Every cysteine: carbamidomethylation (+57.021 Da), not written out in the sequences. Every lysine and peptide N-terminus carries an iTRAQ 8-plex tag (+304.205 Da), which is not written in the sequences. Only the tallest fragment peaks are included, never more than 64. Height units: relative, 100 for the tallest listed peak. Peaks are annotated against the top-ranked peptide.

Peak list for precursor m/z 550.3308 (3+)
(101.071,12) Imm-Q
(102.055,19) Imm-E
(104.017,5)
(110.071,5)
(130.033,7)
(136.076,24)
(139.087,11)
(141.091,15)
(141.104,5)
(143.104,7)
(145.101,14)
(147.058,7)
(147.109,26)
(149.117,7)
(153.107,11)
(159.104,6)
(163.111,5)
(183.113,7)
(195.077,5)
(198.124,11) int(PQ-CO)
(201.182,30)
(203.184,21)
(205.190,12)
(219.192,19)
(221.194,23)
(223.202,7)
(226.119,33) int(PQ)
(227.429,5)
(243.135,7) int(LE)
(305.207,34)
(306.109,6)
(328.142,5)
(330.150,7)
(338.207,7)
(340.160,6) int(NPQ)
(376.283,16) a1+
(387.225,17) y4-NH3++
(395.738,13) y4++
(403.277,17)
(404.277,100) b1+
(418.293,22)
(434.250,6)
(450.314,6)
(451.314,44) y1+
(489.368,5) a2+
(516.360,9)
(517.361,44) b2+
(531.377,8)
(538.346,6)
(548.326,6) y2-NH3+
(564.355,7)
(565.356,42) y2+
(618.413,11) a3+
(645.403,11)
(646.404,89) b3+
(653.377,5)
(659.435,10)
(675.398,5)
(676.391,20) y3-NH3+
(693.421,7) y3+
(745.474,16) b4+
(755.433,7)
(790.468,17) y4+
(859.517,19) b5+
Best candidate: VLEVNPQNK
Assignment confidence: 99%
Competing matches: nothing close
Mods: only the fixed ones
Molecular formula: C59[13C]14H125N19[15N]2O21
Precursor mass error: -3.9 ppm
Share of listed intensity explained: 54%
Species: Capra hircus

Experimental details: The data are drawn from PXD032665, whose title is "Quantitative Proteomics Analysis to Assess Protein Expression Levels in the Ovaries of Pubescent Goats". The biological material was derived from Capra hircus. Conditions of this sample: strain: Anhui white goat; material: ovary; itraq mix: prepubertal and pubertal ovaries. Enzyme used for proteolysis: trypsin. The data come from Q Exactive HF.